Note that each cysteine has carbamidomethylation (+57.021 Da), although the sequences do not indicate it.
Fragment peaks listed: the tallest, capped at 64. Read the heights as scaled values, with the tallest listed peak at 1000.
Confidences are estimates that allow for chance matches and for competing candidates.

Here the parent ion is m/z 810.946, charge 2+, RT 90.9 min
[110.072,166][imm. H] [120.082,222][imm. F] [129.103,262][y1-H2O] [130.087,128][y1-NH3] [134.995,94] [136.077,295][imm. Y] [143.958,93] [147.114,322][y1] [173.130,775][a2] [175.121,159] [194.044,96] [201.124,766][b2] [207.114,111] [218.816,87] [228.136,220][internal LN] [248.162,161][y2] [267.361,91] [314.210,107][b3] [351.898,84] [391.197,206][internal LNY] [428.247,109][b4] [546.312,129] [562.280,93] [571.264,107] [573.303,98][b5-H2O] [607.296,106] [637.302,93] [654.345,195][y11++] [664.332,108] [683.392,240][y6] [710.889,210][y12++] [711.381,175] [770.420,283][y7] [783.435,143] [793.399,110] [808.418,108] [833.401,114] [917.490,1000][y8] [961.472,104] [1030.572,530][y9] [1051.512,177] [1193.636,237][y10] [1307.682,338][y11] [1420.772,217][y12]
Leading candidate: TVLNYIFSHAQVTK, very strong, 99%
Modifications: none | Molecular formula: C75H117N19O21 | Theoretical neutral mass: 1619.8671 Da | Explained intensity: 75% | Bond coverage: 9 of 13 | Source protein: Acetyl-CoA carboxylase 1 (ACACA, Q13085) | Location: 1023-1036 | Species: Homo sapiens | Peptide ends: one end was not made by the enzyme | Order taken from the database: T1-V2, H9-V12

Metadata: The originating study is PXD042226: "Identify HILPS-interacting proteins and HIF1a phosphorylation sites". Sample: Homo sapiens. The sample was digested using trypsin. The spectra come from Q Exactive, and fragmentation was by HCD.